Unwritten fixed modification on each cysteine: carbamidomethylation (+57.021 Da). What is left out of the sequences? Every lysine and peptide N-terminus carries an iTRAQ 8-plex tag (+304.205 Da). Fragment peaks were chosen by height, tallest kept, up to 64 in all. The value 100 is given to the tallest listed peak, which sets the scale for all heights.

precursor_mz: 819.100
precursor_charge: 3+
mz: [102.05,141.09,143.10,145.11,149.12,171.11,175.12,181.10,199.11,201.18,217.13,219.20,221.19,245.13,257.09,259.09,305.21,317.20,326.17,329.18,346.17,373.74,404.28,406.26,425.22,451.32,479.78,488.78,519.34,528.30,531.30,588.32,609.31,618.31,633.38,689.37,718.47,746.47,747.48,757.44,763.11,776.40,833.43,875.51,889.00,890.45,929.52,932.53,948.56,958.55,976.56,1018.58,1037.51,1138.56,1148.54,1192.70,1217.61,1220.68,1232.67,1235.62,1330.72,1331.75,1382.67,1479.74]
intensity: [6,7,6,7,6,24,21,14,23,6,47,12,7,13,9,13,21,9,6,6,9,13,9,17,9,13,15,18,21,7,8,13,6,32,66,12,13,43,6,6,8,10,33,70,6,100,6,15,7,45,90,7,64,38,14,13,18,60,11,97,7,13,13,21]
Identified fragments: 175.12 is y1 +R, 531.30 is y4 +GWL, 588.32 is y5 +G, 689.37 is y6 +T, 776.40 is y7 +S, 833.43 is y8 +G, 890.45 is y9 +G, 1037.51 is y10 +F, 1138.56 is y11 +T, 1235.62 is y12 +P, 618.31 is y12++, 1382.67 is y13 +F, 1479.74 is y14 +P, 406.26 is b1 +T, 519.34 is b2 +L, 633.38 is b3 +N, 746.47 is b4 +L, 875.51 is b5 +Q(deam), 976.56 is b6 +T, 1220.68 is b8 +PF, 1217.61 is y12-H2O, 609.31 is y12-H2O++, 958.55 is b6-H2O, 718.47 is a4, 948.56 is a6, 171.11 is internal-TP-CO, 181.10 is internal-TP-H2O, 199.11 is internal-TP, 217.13 is internal-PF-CO, 245.13 is internal-PF, 305.21 is tag ion
Hits: {"TLNLQ(deam)TPFPTFGGSTGGWLR": "almost certain"}
PTMs: deamidation on Q5 | Calculated monoisotopic mass: 2454.2850 Da | Explained intensity: 78% | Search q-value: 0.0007 | Protein match: Photosystem I reaction center subunit II (psaD, A0A6B9XSC4) | Observed mass: 2454.278 Da

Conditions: Sample species: Phaeodactylum tricornutum. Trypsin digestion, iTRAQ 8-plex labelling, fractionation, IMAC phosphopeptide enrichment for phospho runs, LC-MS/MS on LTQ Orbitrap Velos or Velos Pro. Sample details: material: cells. Protein digestion was performed with trypsin. Note that the instrument was LTQ Orbitrap Velos.